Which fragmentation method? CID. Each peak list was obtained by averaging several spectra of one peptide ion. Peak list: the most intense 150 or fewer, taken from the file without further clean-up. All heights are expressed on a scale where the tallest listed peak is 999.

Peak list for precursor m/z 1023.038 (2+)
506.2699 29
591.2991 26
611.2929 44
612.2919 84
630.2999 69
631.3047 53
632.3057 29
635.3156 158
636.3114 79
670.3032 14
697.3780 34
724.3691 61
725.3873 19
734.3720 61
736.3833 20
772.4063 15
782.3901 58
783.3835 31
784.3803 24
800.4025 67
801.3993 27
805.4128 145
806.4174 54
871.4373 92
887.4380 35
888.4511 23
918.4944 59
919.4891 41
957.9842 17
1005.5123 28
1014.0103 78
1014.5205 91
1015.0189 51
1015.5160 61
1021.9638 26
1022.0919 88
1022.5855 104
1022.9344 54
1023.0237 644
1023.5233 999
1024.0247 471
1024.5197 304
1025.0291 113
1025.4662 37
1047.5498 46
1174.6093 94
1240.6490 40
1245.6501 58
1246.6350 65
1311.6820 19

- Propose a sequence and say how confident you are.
  * LGTETQGLAQQLAVELMSR - 0.99

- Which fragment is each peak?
  506.2699  y4
612.2919  b6-H2O
630.2999  b6
631.3047  b6 iso1
632.3057  b6 iso2
635.3156  y5
636.3114  y5 iso1
670.3032  b7-NH3
734.3720  y6
772.4063  y14++
782.3901  b8-H2O
783.3835  b8-NH3
784.3803  b8-NH3 iso1
800.4025  b8
801.3993  b8 iso1
805.4128  y7
806.4174  y7 iso1
871.4373  b9
887.4380  y16++
918.4944  y8
919.4891  y8 iso1
957.9842  y18-NH3++
1014.0103  p-H2O++
1014.5205  p-H2O++ iso1
1015.0189  p-H2O++ iso2
1015.5160  p-H2O++ iso3
1023.0237  p++
1023.5233  p++ iso1
1024.0247  p++ iso2
1024.5197  p++ iso3
1174.6093  y10
1240.6490  b12
1245.6501  y11
1246.6350  y11 iso1
1311.6820  b13

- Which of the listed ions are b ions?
  b6, b8, b9, b12 and b13.

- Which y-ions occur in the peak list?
  y4, y5, y6, y7, y8, y10, y11, y14 and y16.